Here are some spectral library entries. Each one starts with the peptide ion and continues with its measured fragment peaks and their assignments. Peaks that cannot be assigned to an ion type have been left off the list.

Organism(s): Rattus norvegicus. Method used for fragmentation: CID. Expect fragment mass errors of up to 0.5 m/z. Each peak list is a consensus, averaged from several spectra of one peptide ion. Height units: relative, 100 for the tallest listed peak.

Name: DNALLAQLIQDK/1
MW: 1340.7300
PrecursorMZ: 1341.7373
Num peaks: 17
503.2 12 y4
598.3 12 b6
616.4 20 y5
726.4 13 b7 or y6-H2O
744.4 10 y6
815.5 29 y7
821.4 15 b8-H2O
822.4 42 b8-NH3
839.3 45 b8
928.5 19 y8
952.5 33 b9
1041.6 9 y9
1080.7 8 b10
1112.7 12 y10
1195.6 13 b11
1226.8 100 y11
1324.7 83 precursor-NH3
Match confidence: 99%